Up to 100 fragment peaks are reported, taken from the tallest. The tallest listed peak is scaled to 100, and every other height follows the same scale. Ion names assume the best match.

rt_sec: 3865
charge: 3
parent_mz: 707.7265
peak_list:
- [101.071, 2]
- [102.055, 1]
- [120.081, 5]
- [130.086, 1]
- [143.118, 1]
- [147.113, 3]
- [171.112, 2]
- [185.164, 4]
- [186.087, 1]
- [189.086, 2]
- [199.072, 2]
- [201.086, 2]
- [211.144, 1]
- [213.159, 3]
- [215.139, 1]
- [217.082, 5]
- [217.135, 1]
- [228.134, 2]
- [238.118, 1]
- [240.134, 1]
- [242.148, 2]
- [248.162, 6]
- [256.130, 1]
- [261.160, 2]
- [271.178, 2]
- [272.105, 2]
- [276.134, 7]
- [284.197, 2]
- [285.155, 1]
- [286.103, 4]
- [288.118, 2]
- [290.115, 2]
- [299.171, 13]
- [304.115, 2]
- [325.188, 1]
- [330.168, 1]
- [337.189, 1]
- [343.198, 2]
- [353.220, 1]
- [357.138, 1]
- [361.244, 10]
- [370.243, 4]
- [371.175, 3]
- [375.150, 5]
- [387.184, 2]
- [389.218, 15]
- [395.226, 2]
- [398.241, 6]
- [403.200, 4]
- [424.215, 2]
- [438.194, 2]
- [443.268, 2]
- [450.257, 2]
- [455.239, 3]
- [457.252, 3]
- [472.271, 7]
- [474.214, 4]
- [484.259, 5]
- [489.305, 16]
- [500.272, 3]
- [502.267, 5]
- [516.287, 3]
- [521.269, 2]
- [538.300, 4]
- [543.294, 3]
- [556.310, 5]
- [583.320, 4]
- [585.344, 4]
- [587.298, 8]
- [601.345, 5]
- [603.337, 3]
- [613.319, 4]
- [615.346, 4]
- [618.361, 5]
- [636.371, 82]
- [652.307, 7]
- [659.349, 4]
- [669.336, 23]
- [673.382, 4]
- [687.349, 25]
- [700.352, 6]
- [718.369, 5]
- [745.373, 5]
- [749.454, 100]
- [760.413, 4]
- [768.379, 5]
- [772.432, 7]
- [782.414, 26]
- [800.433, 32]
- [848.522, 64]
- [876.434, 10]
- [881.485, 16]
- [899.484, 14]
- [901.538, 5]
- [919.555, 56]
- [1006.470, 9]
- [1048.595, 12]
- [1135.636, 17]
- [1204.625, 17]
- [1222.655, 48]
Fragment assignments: 147.11 = y_1 | 248.16 = y_2 | 361.24 = y_3 | 489.31 = y_4 | 636.37 = y_5 | 749.45 = y_6 | 848.52 = y_7 | 919.56 = y_8 | 1048.60 = y_9 | 1135.64 = y_10 | 1222.66 = y_11 | 171.11 = b_2 | 299.17 = b_3 | 398.24 = b_4 | 556.31 = b_6 | 687.35 = b_7 | 800.43 = b_8 | 130.09 = y_1-NH3 | 472.27 = y_4-NH3 | 618.36 = y_5-H2O | 516.29 = y_9-NH3(2+) | 538.30 = b_6-H2O | 669.34 = b_7-H2O | 782.41 = b_8-H2O | 881.49 = b_9-H2O | 143.12 = a_2 | 271.18 = a_3 | 370.24 = a_4 | 659.35 = a_7 | 772.43 = a_8 | 185.16 = internal LV-CO | 186.09 = internal GQ | 189.09 = internal SE-CO | 199.07 = internal SE-H2O | 201.09 = internal EA | 213.16 = internal LV | 215.14 = internal LT | 217.08 = internal SE | 228.13 = internal QV | 242.15 = internal QL | 261.16 = internal IF | 272.11 = internal GTM-H2O | 276.13 = internal FQ | 284.20 = internal AVI | 285.16 = internal GQV | 286.10 = internal SSE-H2O | 288.12 = internal SEA | 290.12 = internal GTM | 304.12 = internal SSE | 325.19 = internal QLT-H2O | 343.20 = internal QLT | 375.15 = internal SSEA | 389.22 = internal IFQ | 403.20 = internal GTML | 101.07 = imm. Q | 102.06 = imm. E | 120.08 = imm. F
Top hit: LGQVGTMLVSSEAVIFQLTK
Reliability: 0.99
Molecular formula: C95H161N23O29S
Mass error: +1.2 ppm
Backbone bonds with an ion: 17 of 19
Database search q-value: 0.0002
From protein: Isochorismatase-like domain-containing protein (PPAR00522_LOCUS15219, A0A7S0V9V2)
Residues: 156-175
Measured neutral mass: 2120.158 Da
Order not fixed by the main ion series: L1-G2, G5-T6

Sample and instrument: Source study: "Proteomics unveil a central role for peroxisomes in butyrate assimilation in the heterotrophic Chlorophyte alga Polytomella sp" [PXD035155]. The sample was prepared from Polytomella sp. SAG 198.80. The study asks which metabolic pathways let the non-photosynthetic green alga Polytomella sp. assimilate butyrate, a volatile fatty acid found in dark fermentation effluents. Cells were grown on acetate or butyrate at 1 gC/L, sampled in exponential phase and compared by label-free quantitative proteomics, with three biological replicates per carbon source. The sample: strain: SAG 198.80; material: cells; medium: HBP medium with butyrate (1 gC/L); time: exponential growth phase. The peptides come from proteins digested with trypsin. Data acquired on Q Exactive HF.